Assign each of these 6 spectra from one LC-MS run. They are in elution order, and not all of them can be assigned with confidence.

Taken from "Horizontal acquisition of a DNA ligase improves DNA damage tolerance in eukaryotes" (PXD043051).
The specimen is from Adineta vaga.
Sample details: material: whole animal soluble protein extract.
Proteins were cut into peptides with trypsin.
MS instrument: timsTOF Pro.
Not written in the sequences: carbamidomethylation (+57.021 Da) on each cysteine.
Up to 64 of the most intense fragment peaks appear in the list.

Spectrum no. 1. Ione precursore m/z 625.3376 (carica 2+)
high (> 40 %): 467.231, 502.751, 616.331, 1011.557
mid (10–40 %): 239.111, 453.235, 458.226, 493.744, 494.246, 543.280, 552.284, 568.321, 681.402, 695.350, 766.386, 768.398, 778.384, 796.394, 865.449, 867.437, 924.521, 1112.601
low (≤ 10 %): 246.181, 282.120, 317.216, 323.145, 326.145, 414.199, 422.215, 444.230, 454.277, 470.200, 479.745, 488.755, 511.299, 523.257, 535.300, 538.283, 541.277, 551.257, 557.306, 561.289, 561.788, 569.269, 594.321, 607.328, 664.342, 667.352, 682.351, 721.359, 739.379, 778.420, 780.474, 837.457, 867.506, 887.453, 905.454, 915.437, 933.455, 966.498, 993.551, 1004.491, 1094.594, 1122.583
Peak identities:
246.181	y2 +VK
317.216	y3 +A
454.277	y4 +H
511.299	y5 +G
568.321	y6 +G
681.402	y7 +L
780.474	y8 +V
867.506	y9 +S
924.521	y10 +G
1011.557	y11 +S
1112.601	y12 +T
239.111	b2 +HT
326.145	b3 +S
470.200	b5 +GS
569.269	b6 +V
682.351	b7 +L
739.379	b8 +G
796.394	b9 +G
933.455	b10 +H
467.231	b10^2
1004.491	b11 +A
502.751	b11^2
552.284	b12^2 +V
993.551	y11-H2O
1094.594	y12-H2O
551.257	b6-H2O
664.342	b7-H2O
721.359	b8-H2O
778.384	b9-H2O
915.437	b10-H2O
458.226	b10-H2O^2
493.744	b11-H2O^2
543.280	b12-H2O^2
541.277	a6
768.398	a9
905.454	a10
616.331	precursor-H2O^2
323.145	int(GGHA)
494.246	b11-H2O^2 iso1
Peptide call: HTSGSVLGGHAVK
Assignment confidence: 0.99
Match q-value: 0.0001

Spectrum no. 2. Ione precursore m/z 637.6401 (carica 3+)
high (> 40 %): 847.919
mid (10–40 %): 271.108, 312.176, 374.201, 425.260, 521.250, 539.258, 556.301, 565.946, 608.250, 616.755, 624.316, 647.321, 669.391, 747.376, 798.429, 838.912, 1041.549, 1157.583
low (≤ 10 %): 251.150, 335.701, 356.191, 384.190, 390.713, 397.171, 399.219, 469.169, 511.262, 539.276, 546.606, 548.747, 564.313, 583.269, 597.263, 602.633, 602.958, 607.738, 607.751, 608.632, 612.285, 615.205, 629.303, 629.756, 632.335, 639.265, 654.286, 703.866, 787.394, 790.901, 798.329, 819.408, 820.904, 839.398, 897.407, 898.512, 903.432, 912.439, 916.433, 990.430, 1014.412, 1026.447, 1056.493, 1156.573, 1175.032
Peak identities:
312.176	y2 +HR
425.260	y3 +L
556.301	y4 +M
669.391	y5 +L
798.429	y6 +E
1041.549	y9 +GSV
1156.573	y10 +D
647.321	y11^2 +H
703.866	y12^2 +I
747.376	y13^2 +S
790.901	y14^2 +S
819.408	y15^2 +G
546.606	y15^3
847.919	y16^2 +G
912.439	y17^2 +E
608.632	y17^3
1014.412	b11
539.276	y4-NH3
390.713	y6-H2O^2
838.912	y16-H2O^2
839.398	y16-NH3^2
903.432	y17-H2O^2
251.150	int(IH)
Peptide call: SEGGSSIHDGSVELMLHR
Assignment confidence: 0.99
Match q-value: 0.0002

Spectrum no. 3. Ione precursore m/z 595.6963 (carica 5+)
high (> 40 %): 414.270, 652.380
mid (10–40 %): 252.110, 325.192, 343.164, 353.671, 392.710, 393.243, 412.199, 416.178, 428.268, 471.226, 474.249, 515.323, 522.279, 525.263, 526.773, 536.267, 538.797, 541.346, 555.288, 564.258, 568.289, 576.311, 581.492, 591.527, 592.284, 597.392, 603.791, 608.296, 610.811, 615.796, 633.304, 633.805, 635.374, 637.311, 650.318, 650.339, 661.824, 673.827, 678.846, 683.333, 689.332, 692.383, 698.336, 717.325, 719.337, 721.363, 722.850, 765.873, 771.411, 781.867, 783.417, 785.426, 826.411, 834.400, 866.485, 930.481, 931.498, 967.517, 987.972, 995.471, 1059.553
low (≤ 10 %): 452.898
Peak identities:
414.270	y4
515.323	y5 +T
652.380	y6 +H
783.417	y7 +M
930.481	y8 +F
412.199	b4
650.318	b13-H2O^2
592.284	precursor-NH3^5
252.110	int(GHG)
416.178	int(FMH)
568.289	int(PWGAVG)
Peptide call: APWGAVGHGALYHSQSPEAQFMHTPGIK
Assignment confidence: 0.40
Runners-up: APWGAVGHGALYHSQSPEAQFMHTPGLK, 0.20
The I/L forms fit the peaks equally well.

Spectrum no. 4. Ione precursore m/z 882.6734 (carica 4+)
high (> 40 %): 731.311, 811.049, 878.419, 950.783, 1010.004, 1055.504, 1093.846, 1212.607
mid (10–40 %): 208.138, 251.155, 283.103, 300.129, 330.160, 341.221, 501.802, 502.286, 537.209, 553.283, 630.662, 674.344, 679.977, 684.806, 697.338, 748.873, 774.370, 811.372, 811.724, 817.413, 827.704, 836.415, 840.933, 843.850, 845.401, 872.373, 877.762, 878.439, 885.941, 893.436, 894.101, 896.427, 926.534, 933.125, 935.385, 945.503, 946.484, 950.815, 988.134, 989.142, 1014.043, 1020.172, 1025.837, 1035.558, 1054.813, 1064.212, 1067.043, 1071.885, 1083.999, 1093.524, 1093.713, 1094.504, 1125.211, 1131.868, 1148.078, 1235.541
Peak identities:
945.503	y15^2
630.662	y15^3
1010.004	y16^2 +E
1148.078	y18^2 +YL
1212.607	y19^2 +E
933.125	y22^3 +IME
1025.837	y24^3 +MF
251.155	b2 +HL
731.311	b6
878.419	precursor-NH3^4
Peptide call: HLDSMFIMEEYLEKECQDLDYTIVRPPR
Assignment confidence: 0.90
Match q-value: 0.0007

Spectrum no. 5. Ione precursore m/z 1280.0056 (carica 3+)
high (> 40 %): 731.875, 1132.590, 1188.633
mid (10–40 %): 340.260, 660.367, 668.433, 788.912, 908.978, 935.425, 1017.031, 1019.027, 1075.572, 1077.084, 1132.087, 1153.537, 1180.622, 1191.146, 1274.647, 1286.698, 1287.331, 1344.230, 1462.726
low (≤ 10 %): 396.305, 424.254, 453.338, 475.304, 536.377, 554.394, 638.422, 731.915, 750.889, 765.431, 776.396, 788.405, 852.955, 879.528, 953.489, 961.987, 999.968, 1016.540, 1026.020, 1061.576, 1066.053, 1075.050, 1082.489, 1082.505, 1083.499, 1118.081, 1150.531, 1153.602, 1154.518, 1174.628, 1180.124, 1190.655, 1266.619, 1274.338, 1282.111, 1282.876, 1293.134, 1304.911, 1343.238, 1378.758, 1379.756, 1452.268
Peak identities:
660.367	y6
935.425	y8 +CD
1082.489	y9 +F
1153.537	y10 +A
1266.619	y11 +I
1462.726	y13 +PV
731.875	y13^2
788.405	y14^2 +I
1075.050	b20^2
1132.087	b21^2 +N
1188.633	b22^2 +I
1286.698	b24^2 +PV
1343.238	b25^2 +I
1378.758	b26^2 +A
1452.268	b27^2 +F
1016.540	b19-H2O^2
1017.031	b19-NH3^2
1066.053	b20-H2O^2
1180.124	b22-NH3^2
1274.338	precursor-NH3^3
424.254	int(VNIP)
788.912	y14^2 iso1
1083.499	y9 iso1
1132.590	b21^2 iso1
1180.622	b22-NH3^2 iso1
Peptide call: VIIVTNPNVDHQAITESAFVNIPVIAFCDPSTSLR
Assignment confidence: 0.60

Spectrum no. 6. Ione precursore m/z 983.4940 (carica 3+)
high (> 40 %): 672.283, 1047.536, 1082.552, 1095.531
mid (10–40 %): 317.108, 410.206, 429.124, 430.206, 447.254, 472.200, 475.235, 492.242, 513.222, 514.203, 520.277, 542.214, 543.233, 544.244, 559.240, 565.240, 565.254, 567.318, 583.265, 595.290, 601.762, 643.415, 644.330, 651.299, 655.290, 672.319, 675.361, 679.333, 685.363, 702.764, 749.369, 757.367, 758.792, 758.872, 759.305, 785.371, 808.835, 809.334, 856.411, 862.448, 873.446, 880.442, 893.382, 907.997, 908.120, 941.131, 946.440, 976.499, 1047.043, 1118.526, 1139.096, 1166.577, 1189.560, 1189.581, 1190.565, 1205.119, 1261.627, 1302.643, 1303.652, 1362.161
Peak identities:
447.254	y4
675.361	y6 +DI
1118.526	y10
1189.560	y11 +A
595.290	y11^2
1302.643	y12 +L
1047.043	y19^2
1082.552	y20^2 +A
1139.096	y21^2 +L
543.233	b5
672.283	b6 +E
785.371	b7 +L
856.411	b8 +A
410.206	b4-H2O
757.367	a7
317.108	int(SND)
472.200	int(NDEL)
1190.565	y11 iso1
1303.652	y12 iso1
Peptide call: [Acetyl]-ALSNDELACVYAALILADDNVDIKGDK
Assignment confidence: 0.90
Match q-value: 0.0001